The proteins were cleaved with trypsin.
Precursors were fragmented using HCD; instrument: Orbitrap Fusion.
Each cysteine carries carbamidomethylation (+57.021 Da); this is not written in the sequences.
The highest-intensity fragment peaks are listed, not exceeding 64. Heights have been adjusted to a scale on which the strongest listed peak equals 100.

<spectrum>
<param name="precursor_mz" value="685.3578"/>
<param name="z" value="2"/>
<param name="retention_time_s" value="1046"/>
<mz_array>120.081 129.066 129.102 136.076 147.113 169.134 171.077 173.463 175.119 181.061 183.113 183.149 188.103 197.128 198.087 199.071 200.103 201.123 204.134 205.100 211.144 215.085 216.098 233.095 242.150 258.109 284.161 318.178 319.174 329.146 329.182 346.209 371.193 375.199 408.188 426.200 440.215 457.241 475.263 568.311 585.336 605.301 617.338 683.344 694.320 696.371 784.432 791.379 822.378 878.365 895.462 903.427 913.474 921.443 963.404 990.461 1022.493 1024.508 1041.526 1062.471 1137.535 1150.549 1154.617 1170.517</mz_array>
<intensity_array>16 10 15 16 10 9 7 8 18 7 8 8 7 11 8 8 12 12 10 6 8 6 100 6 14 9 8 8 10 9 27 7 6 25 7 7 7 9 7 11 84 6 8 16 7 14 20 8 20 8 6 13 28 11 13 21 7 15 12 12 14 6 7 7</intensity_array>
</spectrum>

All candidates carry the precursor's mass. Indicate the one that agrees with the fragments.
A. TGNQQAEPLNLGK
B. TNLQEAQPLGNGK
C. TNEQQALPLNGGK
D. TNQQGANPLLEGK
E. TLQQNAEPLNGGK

The answer is B. The matched b and y ions number 2 for A, 12 for B, 6 for C, 4 for D and 4 for E.

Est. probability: 0.99
Peak labels:
ion	m/z
y1+	147.113
y2+	204.134
y3+	318.178
y4+	375.199
y6+	585.336
y8+	784.432
y9+	913.474
y10+	1041.526
y11+	1154.617
b2+	216.098
b3+	329.182
b4+	457.241
y1-H2O+	129.102
y6-NH3+	568.311
y7-NH3+	696.371
y9-H2O+	895.462
y10-NH3+	1024.508
b2-H2O+	198.087
b2-NH3+	199.071
b4-NH3+	440.215
a2+	188.103
internal-PL-CO	183.149
internal-PL	211.144
internal-LQ	242.150
internal-QE	258.109
internal-LQE	371.193
internal-EAQP	426.200
Apparently also in the isolation window: AQESYWAGNSTR [z=2] - y1+ 175.119, b2+ 200.103, b3+ 329.146, y6+ 605.301, y7+ 791.379, y10+ 1170.517